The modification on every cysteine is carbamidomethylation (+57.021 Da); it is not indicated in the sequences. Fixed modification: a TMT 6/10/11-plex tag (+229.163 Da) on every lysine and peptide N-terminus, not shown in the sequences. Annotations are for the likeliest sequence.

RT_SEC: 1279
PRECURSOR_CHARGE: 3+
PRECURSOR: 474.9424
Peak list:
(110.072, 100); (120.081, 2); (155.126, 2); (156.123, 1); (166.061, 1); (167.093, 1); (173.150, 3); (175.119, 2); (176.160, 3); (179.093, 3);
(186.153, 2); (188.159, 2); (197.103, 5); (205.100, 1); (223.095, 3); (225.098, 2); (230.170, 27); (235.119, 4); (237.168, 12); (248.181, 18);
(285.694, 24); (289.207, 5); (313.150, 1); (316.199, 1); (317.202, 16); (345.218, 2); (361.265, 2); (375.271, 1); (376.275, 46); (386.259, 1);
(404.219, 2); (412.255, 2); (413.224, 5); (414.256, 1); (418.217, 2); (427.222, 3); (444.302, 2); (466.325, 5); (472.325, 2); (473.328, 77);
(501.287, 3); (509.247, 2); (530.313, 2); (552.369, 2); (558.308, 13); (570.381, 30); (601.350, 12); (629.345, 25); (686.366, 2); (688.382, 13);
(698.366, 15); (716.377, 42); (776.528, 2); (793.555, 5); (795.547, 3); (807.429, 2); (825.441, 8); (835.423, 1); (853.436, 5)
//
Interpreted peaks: 376.275 [y1]; 473.328 [y2]; 237.168 [y2^2+]; 570.381 [y3]; 285.694 [y3^2+]; 317.202 [b1]; 414.256 [b2]; 501.287 [b3]; 558.308 [b4]; 629.345 [b5]; 716.377 [b6]; 853.436 [b7]; 427.222 [b7^2+]; 552.369 [y3-H2O]; 698.366 [b6-H2O]; 835.423 [b7-H2O]; 418.217 [b7-H2O^2+]; 289.207 [a1]; 386.259 [a2]; 530.313 [a4]; 601.350 [a5]; 688.382 [a6]; 825.441 [a7]; 197.103 [int SH-CO]; 225.098 [int SH]; 235.119 [int HP]; 313.150 [int PSGA]; 110.072 [Imm-H]; 230.170 [whole tag]
Best match: SPSGASHPPK (99%)
Elemental formula: C57[13C]8H105N15[15N]2O18
Monoisotopic mass: 1421.8033 Da
Error: +1.5 ppm
Organism: Mus musculus
Measured neutral mass: 1421.805 Da
Order taken from the database: none

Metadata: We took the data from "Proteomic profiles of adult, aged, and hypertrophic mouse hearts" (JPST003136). The specimen is from Mus musculus. Sample details: strain: C57BL/6J; material: heart left ventricle. The proteins were cleaved with trypsin. Measured on Q Exactive (HCD).